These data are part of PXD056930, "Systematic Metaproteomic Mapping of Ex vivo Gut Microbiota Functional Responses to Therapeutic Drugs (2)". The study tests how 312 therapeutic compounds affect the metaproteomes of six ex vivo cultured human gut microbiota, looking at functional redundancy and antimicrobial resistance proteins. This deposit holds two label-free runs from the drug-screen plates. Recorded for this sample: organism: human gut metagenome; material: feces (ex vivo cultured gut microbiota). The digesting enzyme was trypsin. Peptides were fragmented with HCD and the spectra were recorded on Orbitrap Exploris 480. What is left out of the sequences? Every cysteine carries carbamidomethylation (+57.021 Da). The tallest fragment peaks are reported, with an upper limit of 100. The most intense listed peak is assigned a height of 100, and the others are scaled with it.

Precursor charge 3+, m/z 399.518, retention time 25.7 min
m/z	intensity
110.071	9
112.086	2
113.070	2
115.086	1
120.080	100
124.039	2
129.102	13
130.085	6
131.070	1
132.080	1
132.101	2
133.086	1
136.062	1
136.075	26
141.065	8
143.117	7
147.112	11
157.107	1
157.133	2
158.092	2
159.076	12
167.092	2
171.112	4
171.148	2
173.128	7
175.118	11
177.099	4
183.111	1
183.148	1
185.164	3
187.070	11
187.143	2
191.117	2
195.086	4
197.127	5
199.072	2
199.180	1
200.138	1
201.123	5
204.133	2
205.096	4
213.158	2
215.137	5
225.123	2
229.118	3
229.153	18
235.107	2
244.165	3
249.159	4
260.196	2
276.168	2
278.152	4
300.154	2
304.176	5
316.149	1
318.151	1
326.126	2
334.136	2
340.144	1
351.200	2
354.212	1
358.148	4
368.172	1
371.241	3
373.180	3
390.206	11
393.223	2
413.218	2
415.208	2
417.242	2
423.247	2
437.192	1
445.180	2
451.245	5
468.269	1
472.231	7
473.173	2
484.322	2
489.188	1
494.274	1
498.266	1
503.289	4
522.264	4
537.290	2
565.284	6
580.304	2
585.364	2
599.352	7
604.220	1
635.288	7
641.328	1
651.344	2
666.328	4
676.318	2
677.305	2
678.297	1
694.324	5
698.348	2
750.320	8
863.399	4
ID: FGELDYGHMK
Chance of being right: 99%
Could also be: none
Mods: none; Chemical formula: C54H77N13O16S; Share of listed intensity explained: 54%
Matched peaks: 110.071 [immonium H], 120.080 [immonium F], 129.102 [y1-H2O], 130.085 [y1-NH3], 136.075 [immonium Y], 147.112 [y1], 159.076 [int. GE-CO], 167.092 [int. GH-CO], 177.099 [a2], 187.070 [int. GE], 195.086 [int. GH], 201.123 [int. LD-CO], 205.096 [b2], 229.118 [int. LD], 278.152 [y2], 300.154 [int. GEL], 318.151 [y5++], 326.126 [int. GHM], 334.136 [b3], 358.148 [int. YGH], 415.208 [y3], 472.231 [y4], 473.173 [int. DYGH], 489.188 [int. YGHM], 635.288 [y5], 750.320 [y6], 863.399 [y7]